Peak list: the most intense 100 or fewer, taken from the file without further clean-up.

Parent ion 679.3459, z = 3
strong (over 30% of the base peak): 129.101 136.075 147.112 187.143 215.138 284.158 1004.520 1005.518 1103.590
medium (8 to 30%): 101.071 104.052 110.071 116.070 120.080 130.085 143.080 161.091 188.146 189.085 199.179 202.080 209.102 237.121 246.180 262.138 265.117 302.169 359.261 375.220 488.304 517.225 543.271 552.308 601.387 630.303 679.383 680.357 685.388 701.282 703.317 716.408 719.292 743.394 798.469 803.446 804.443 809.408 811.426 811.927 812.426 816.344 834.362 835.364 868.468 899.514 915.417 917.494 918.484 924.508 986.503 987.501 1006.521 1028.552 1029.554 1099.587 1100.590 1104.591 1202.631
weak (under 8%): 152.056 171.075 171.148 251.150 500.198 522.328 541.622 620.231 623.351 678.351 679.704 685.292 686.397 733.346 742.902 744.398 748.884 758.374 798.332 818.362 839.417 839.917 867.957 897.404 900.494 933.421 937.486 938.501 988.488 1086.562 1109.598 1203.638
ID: TITSGEGGMVVSNSDIIIDK (98%)
Theoretical neutral mass: 2035.0143 Da
Intensity explained: 58%
Bond coverage: 13 of 19
From protein: GDP-perosamine synthase (rfbE, Q06953)
Location: 182-201
Species: Vibrio cholerae
Order taken from the database: T1-I2, T3-G8
Peak identities: 147.11: y1 | 262.14: y2 | 375.22: y3 | 488.30: y4 | 601.39: y5 | 716.41: y6 | 803.45: y7 | 917.49: y8 | 1004.52: y9 | 1103.59: y10 | 215.14: b2 | 703.32: b8 | 834.36: b9 | 933.42: b10 | 129.10: y1-H2O | 130.09: y1-NH3 | 986.50: y9-H2O | 987.50: y9-NH3 | 1086.56: y10-NH3 | 816.34: b9-H2O | 915.42: b10-H2O | 187.14: a2 | 161.09: int. TS-CO | 171.08: int. TS-H2O | 189.09: int. TS | 202.08: int. SN | 284.16: int. ITS-H2O | 302.17: int. ITS | 104.05: imm(M) | 188.15: a2 isotope | 804.44: y7 isotope | 835.36: b9 isotope | 1005.52: y9 isotope | 1006.52: y9 2nd isotope | 1104.59: y10 isotope

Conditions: Sample: Vibrio cholerae O1 biovar El Tor str. N16961. Sample details: material: cell lysate immunoprecipitate; genotype: wild type with empty vector control; treatment: anti-FLAG pull-down; medium: LB; time: mid-log phase. Proteolytic enzyme: trypsin. Spectra from Q Exactive Plus, fragmentation method HCD.